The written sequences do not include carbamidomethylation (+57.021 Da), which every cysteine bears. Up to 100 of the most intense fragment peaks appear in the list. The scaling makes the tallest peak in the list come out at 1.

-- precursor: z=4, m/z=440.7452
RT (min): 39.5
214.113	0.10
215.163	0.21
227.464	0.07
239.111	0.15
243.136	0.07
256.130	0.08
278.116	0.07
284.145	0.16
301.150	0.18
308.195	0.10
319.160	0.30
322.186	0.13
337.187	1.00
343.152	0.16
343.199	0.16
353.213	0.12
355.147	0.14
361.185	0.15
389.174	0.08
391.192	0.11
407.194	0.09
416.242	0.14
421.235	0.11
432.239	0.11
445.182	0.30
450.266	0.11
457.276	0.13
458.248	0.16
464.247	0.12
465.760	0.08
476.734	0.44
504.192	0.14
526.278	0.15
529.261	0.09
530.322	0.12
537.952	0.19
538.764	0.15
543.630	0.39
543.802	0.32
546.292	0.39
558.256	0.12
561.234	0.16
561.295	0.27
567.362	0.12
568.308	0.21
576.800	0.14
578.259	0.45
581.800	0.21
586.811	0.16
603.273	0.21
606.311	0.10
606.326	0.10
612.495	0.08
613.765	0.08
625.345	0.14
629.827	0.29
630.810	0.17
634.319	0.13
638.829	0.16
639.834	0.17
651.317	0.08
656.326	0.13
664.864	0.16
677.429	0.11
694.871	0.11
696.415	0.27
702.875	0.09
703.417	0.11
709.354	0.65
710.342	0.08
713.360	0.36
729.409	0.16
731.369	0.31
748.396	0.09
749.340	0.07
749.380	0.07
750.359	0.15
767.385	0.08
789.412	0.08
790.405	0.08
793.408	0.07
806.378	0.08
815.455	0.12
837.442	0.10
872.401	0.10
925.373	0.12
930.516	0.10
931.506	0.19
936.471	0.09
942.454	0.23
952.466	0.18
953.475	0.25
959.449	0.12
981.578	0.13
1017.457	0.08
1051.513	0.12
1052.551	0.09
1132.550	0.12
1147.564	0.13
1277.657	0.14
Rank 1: IEIKPQVDKYNIN(deam)GK
Certainty: probable
Mods: deamidation on N13; Theoretical neutral mass: 1758.9516 Da; Precursor error: +0.1 ppm; Backbone bonds with an ion: 10 of 14; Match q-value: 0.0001; Protein match: Adenosylhomocysteinase (ahcY, A5FJK3); Residues: 326-340; Precursor neutral mass: 1758.952 Da
Matched peaks: 243.136 b2; 301.150 y3-H2O; 319.160 y3; 343.199 internal VDK; 407.194 internal DKY; 432.239 y4; 476.734 y8++; 526.278 y9++; 529.261 y5-NH3; 546.292 y5; 568.308 internal PQVDK; 581.800 y10-NH3++; 629.827 y11-H2O++; 638.829 y11++; 664.864 b11++; 702.875 y12++; 709.354 y6; 731.369 internal PQVDKY; 837.442 y7; 952.466 y8

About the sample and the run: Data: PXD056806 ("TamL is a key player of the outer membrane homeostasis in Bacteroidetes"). The material is from Flavobacterium johnsoniae. The sample: medium: CYE medium. The protease here was trypsin. Acquisition was done on timsTOF Pro.